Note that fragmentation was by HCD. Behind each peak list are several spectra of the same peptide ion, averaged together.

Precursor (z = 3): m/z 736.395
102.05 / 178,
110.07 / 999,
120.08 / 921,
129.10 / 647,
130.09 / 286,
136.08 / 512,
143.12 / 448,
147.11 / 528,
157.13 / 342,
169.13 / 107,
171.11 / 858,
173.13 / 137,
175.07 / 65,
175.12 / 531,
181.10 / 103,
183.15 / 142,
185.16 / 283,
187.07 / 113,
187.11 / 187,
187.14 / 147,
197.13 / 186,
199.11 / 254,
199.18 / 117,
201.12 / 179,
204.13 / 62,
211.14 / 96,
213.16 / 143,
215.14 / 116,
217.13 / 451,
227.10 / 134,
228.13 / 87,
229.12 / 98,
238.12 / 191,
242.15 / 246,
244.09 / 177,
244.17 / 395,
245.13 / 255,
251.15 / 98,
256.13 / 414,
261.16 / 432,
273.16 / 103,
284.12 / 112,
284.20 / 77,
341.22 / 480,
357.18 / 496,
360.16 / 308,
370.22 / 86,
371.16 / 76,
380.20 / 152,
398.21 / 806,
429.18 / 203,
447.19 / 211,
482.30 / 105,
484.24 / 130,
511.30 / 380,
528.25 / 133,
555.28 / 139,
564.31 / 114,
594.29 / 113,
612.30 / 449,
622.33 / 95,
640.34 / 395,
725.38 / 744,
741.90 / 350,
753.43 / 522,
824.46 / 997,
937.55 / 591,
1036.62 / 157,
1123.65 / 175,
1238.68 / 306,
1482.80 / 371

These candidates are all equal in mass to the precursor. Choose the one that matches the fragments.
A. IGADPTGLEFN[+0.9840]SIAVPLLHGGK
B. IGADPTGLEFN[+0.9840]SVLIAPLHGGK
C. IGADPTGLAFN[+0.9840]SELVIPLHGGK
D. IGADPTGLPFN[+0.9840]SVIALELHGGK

It's D: IGADPTGLPFN[+0.9840]SVIALELHGGK.

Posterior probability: 0.99
Peak assignments: y1 at 147.11, y2 at 204.13, y3 at 261.16, y4 at 398.21, y5 at 511.30, y6 at 640.34, y7 at 753.43, y8 at 824.46, y9 at 937.55, y10 at 1036.62, y11 at 1123.65, y12 at 1238.68, y14 at 1482.80, y14(2+) at 741.90, b2 at 171.11, b3 at 242.15, b4 at 357.18, b6 at 555.28, b7 at 612.30, b8 at 725.38, y1-18 at 129.10, y1-17 at 130.09, y2-17 at 187.11, y4-18 at 380.20, y6-18 at 622.33, b7-18 at 594.29, a2 at 143.12, int PT-18 at 181.10, int LP-28 at 183.15, int VI-28 at 185.16, int AD at 187.07, int PT at 199.11, int LP at 211.14, int VI at 213.16, int PF-28 at 217.13, int PTG-18 at 238.12, int GAD at 244.09, int PF at 245.13, int LH at 251.15, int PTG at 256.13, int ADP at 284.12, int VIA at 284.20, int PFN[+0.9840] at 360.16, int DPTG at 371.16, int PFN[+0.9840]S at 447.19, immonium E at 102.05, immonium H at 110.07, immonium F at 120.08